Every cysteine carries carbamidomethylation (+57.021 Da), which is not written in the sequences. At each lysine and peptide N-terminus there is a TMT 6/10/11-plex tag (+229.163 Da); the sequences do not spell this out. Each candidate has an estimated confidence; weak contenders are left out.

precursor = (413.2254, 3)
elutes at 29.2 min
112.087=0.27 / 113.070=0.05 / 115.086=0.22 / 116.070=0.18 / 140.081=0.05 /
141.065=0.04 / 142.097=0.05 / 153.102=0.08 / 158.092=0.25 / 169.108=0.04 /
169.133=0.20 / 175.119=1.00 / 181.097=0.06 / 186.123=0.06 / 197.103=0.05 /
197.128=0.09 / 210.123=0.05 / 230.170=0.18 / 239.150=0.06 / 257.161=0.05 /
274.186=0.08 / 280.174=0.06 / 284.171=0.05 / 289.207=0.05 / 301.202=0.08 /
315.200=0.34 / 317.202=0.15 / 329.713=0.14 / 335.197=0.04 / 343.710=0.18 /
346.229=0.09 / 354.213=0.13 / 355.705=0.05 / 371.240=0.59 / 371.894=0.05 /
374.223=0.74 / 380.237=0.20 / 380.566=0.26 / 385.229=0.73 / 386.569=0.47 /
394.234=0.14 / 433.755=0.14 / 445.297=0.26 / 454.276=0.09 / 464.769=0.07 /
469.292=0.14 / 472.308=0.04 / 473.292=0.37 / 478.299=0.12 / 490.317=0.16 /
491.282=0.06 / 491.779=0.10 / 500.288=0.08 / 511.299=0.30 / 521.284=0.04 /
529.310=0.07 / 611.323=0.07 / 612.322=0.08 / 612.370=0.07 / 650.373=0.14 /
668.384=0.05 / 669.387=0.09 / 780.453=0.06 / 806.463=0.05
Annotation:
mz,ion
112.087,imm(R-NH3)
158.092,y1-NH3
169.133,PV-CO internal
175.119,y1
186.123,y3²⁺
197.128,PV internal
230.170,whole tag
257.161,y2-NH3
274.186,y2
289.207,a1
315.200,b4²⁺
317.202,b1
335.197,b5-NH3²⁺
343.710,b5²⁺
346.229,a2
354.213,y3-NH3
371.240,y3
374.223,b2
380.566,p-H3PO4³⁺
385.229,b6-H3PO4²⁺
433.755,b7-H3PO4²⁺
445.297,a3
454.276,y4-H3PO4
473.292,b3
511.299,y5-H3PO4
612.370,b4-NH3
669.387,b5-NH3
Best hit: SGVRGT(ph)PVR
Posterior probability: 0.99
Other candidates: n/a
Calculated mass: 1236.6543 Da
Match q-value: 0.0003
Source protein: DNA replication licensing factor MCM4 (MCM4, P33991)

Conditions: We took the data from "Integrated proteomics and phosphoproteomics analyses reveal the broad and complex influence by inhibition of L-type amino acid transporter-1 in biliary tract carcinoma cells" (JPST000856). Taxon: Homo sapiens. Conditions of this sample: strain: KKU-213; material: biliary tract cancer cells; extract: IMAC phosphopeptide enrichment. The proteins underwent trypsin digestion. The data come from Q Exactive.